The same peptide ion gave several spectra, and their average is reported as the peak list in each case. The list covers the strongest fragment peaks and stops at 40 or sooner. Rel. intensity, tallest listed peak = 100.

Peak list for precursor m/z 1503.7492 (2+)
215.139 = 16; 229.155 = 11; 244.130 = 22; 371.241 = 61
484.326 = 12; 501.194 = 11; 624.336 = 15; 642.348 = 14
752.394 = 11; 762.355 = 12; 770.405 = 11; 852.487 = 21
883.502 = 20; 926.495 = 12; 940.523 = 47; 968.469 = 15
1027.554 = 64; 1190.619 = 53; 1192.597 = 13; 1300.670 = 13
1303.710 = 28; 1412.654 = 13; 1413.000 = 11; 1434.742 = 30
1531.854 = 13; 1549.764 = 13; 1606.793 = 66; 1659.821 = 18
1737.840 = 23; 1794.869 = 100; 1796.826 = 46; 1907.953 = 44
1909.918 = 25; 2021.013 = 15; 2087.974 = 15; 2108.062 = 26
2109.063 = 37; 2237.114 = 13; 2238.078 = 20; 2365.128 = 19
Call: TILDQAGAESLLGMGDMLYSGPNSTLPVR
Match confidence: 99%
Other candidates: none close
Theoretical neutral mass: 3005.4838 Da; Intensity explained: 71%; Backbone bonds with an ion: 18 of 28; From protein: DNA translocase FtsK (ftsK, P46889); Residues the ladder does not order: T1-I2, L3-A6, G7-A8, P22-T25, P27-R29
Peaks accounted for: {"b2": 215.139, "y3": 371.241, "y4": 484.326, "b6-H2O": 624.336, "b6": 642.348, "b8-H2O": 752.394, "b8": 770.405, "y8": 883.502, "y9": 940.523, "b10-H2O": 968.469, "y10": 1027.554, "y11": 1190.619, "y12": 1303.710, "y13": 1434.742, "y14": 1549.764, "y15": 1606.793, "y16": 1737.840, "y17": 1794.869, "y18": 1907.953, "y19": 2021.013, "y20": 2108.062, "y20 13C": 2109.063, "y21": 2237.114}

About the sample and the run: The sample comes from Escherichia coli. The fragments were produced by HCD.